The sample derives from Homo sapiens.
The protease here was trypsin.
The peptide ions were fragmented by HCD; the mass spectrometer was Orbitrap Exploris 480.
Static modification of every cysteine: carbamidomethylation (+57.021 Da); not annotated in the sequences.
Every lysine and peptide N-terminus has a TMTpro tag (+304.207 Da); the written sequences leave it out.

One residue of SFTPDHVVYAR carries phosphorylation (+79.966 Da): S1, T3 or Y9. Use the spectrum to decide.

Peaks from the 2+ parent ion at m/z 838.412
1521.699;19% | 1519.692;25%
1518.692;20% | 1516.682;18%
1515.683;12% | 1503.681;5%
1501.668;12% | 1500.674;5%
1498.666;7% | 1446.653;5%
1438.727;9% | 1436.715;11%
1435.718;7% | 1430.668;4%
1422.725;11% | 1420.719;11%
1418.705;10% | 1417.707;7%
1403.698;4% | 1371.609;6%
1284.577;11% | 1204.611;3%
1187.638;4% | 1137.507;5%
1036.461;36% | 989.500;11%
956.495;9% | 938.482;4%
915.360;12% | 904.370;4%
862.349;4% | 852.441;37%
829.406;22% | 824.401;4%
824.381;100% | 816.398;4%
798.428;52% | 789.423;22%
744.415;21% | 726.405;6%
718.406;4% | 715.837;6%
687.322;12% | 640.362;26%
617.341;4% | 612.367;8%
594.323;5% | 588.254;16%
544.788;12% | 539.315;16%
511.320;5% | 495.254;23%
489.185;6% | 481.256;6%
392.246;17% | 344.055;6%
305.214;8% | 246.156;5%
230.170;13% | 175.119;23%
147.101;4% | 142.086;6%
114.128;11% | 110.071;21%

Y9 bears the modification, and the peptide is SFTPDHVVY(+79.97)AR. A modification at Y9 accounts for y6 at 824.381, b5 at 852.441 and y8 at 1036.461, whereas one at T3 does not. Ion evidence (y6 at 824.381, b5 at 852.441 and y8 at 1036.461) fits Y9, not S1.

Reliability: confident, 99%
Explained peaks:
Imm-H: 110.07
y1: 175.12
y2: 246.16
tag ion: 305.21
b1: 392.25
y3: 489.19
b6^2: 495.25
a2: 511.32
b2: 539.32
b7^2: 544.79
y4: 588.25
b8^2: 594.32
a3: 612.37
b3: 640.36
y5: 687.32
b9^2: 715.84
prec-H3PO4^2: 789.42
y6: 824.38
prec-H2O^2: 829.41
b5: 852.44
b6: 989.50
y8: 1036.46
y9: 1137.51
b8: 1187.64
y10: 1284.58
b9: 1430.67